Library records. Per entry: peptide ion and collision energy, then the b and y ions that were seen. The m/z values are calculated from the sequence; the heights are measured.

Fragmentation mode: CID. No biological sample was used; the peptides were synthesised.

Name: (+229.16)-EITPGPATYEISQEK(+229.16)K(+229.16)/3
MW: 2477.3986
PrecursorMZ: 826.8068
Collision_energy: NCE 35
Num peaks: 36
359.2128 17 b1
367.2704 7 y2++
376.2757 7 y1
431.7917 2 y3++
472.2969 16 b2
495.8210 3 y4++
539.3370 10 y5++
573.3445 34 b3
595.8791 14 y6++
660.4004 5 y7++
670.3973 1 b4
727.4188 8 b5
733.5336 10 y2
741.9321 6 y8++
792.4559 6 y9++
862.5762 7 y3
876.5009 10 y11++
895.5087 6 b7
905.0115 12 y12++
953.5380 100 y13++
990.6348 6 y4
996.5563 5 b8
1004.0618 22 y14++
1052.0724 13 b15++
1060.6038 12 y15++
1077.6669 17 y5
1159.6196 4 b9
1190.7509 7 y6
1288.6622 8 b10
1319.7935 4 y7
1401.7463 3 b11
1482.8568 3 y8
1488.7783 1 b12
1583.9045 1 y9
1745.8795 3 b14
1751.9944 2 y11

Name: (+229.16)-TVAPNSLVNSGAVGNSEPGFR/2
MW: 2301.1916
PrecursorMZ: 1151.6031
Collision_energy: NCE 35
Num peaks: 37
331.2179 7 b1
430.2863 37 b2
476.2616 71 y4
501.3234 68 b3
598.3762 1 b4
605.3042 5 y5
692.3362 9 y6
712.4191 9 b5
799.4511 14 b6
806.3792 7 y7
863.4006 43 y8
901.4450 5 y18++
912.5352 27 b7
936.9636 3 y19++
962.4690 17 y9
986.4978 1 y20++
1011.6036 34 b8
1033.5061 7 y10
1090.5276 23 y11
1125.6465 21 b9
1177.5596 24 y12
1212.6786 11 b10
1269.7001 8 b11
1291.6025 52 y13
1340.7372 21 b12
1390.6710 35 y14
1439.8055 31 b13
1496.8270 5 b14
1503.7550 14 y15
1590.7871 13 y16
1610.8700 10 b15
1697.9020 4 b16
1704.8300 5 y17
1801.8827 100 y18
1826.9446 48 b17
1872.9199 43 y19
1971.9883 9 y20

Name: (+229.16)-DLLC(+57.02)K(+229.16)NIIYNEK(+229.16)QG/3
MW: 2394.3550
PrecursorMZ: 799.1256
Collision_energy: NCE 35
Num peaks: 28
345.1971 15 b1
345.7028 2 y4++
458.2812 7 b2
544.8306 8 b5++
561.3558 25 y3
571.3653 10 b3
601.8520 71 b6++
654.3615 1 y9++
658.3940 94 b7++
690.3984 12 y4
714.9361 100 b8++
731.3959 35 b4
804.4413 8 y5
832.9904 5 y10++
853.4892 18 b10++
913.0057 17 y11++
918.0105 22 b11++
967.5046 59 y6
969.5478 19 y12++
1026.0898 28 y13++
1080.5887 32 y7
1096.6394 1 b12++
1193.6727 5 y8
1202.6968 2 b6
1307.7157 6 y9
1315.7808 3 b7
1428.8649 3 b8
1591.9282 2 b9

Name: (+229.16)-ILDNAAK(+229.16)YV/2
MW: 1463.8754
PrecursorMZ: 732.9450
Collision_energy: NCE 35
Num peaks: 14
343.2543 21 b1
456.3383 13 b2
571.3653 100 b3
592.8738 81 b7++
638.4075 14 y3
674.4055 64 b8++
685.4082 14 b4
709.4446 22 y4
756.4453 10 b5
780.4817 10 y5
827.4824 13 b6
894.5247 95 y6
1009.5516 32 y7
1122.6356 49 y8

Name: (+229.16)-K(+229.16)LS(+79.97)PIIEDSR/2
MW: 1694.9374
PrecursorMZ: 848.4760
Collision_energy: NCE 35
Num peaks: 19
262.1510 24 y2
366.6980 1 y6++
377.1779 9 y3
506.2205 22 y4
587.4281 19 b1
595.8693 2 b6++
619.3046 12 y5
660.3906 28 b7++
700.5121 12 b2
717.9041 6 b8++
732.3887 3 y6
829.4414 100 y7
867.5105 1 b3
996.4398 5 y8
1077.6473 8 b5
1109.5238 4 y9
1190.7314 11 b6
1319.7740 7 b7
1434.8009 42 b8